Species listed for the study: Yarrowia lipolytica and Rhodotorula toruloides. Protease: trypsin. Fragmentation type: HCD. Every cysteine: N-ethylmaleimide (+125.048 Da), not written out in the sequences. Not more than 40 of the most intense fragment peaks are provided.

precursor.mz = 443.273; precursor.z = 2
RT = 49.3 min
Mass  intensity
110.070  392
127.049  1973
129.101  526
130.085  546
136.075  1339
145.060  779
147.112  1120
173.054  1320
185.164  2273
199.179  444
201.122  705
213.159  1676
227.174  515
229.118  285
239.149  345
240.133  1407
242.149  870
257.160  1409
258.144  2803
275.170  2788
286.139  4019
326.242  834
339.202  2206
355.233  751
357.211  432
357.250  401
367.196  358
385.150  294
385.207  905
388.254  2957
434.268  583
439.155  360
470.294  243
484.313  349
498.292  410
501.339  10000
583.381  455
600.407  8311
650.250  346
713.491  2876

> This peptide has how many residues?
Residue count: 8.

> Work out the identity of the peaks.
147.112 = y_1 +K; 275.170 = y_2 +Q; 388.254 = y_3 +I; 501.339 = y_4 +L; 600.407 = y_5 +V; 713.491 = y_6 +L; 357.250 = y_6^2; 173.054 = b_2 +GD; 286.139 = b_3 +L; 385.207 = b_4 +V; 498.292 = b_5 +L; 129.101 = y_1-18; 130.085 = y_1-17; 257.160 = y_2-18; 484.313 = y_4-17; 583.381 = y_5-17; 367.196 = b_4-18; 145.060 = a_2; 258.144 = a_3; 357.211 = a_4; 470.294 = a_5; 434.268 = parent-18^2; 185.164 = LV-28 internal; 199.179 = LI-28 internal; 201.122 = DL-28 internal; 213.159 = LV internal; 227.174 = LI internal; 229.118 = DL internal; 242.149 = IQ internal; 326.242 = LVL internal; 355.233 = LIQ internal

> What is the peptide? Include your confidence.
{"GDLVLIQK": "very high"}

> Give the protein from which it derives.
methylisocitrate lyase (FGENESH: predicted gene_5.362, A0A0K3CIB4, Rhodotorula toruloides), residues 411 to 418; number of other genes with the same peptide: 2.